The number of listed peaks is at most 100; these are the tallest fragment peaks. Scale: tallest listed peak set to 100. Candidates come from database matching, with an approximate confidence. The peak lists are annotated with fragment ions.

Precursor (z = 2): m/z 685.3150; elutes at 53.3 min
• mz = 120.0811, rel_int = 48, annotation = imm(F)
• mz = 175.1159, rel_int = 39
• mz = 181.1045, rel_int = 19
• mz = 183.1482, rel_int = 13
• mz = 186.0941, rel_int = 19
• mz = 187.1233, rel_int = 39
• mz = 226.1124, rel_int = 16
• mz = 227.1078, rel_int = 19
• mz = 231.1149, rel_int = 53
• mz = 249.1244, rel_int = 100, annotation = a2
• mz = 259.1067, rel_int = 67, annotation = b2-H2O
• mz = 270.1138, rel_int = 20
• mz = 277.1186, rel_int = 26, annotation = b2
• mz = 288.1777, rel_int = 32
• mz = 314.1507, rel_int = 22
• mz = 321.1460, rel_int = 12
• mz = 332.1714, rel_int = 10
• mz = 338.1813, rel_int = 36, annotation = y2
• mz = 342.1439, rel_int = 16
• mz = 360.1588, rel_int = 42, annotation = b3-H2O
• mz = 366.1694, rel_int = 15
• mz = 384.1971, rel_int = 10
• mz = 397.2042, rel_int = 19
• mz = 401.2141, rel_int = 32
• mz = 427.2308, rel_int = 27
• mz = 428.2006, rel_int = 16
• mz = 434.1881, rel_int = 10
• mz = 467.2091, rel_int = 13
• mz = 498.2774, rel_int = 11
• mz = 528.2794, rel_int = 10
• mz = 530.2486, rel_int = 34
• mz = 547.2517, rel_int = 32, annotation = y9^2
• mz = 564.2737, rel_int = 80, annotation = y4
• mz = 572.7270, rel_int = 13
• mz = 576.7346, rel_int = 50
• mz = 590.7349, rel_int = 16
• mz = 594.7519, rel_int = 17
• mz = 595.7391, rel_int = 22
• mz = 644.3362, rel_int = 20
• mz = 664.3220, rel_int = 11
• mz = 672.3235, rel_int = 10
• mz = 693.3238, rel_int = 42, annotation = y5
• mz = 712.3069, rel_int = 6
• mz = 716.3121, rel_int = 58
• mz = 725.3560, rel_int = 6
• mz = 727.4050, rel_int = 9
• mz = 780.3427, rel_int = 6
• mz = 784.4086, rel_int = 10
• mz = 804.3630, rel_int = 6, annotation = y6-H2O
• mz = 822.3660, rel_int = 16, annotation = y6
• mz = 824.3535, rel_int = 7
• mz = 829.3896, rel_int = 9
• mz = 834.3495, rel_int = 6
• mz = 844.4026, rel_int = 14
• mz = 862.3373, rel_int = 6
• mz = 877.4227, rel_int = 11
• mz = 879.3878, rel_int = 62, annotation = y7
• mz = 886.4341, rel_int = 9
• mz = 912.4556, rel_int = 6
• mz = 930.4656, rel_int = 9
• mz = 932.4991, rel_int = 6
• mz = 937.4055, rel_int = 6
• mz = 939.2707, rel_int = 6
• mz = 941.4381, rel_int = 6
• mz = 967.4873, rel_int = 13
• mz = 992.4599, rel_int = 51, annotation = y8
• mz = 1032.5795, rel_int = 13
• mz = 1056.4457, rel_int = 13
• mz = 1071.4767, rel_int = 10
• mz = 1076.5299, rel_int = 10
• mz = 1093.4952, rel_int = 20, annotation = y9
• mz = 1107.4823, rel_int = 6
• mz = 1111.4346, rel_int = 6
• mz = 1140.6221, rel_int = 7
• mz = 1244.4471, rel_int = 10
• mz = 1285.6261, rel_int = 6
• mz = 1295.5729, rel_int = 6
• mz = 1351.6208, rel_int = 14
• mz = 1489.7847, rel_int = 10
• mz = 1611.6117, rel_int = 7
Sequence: EFTLGEEPERY, very high, 99%
Mods: none
Protein's organism: Corynebacterium glutamicum
Residues whose order the peaks leave open: E1-F2, P8-E9, R10-Y11

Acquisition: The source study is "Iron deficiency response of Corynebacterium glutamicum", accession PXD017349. Species sampled: Corynebacterium glutamicum ATCC 13032. The sample: strain: ATCC 13032; genotype: wild type; material: cells; medium: glucose minimal medium; time: late exponential phase; treatment: regular iron; dose: 36 µM iron. The peptides result from digestion with trypsin. Which instrument? TripleTOF 6600.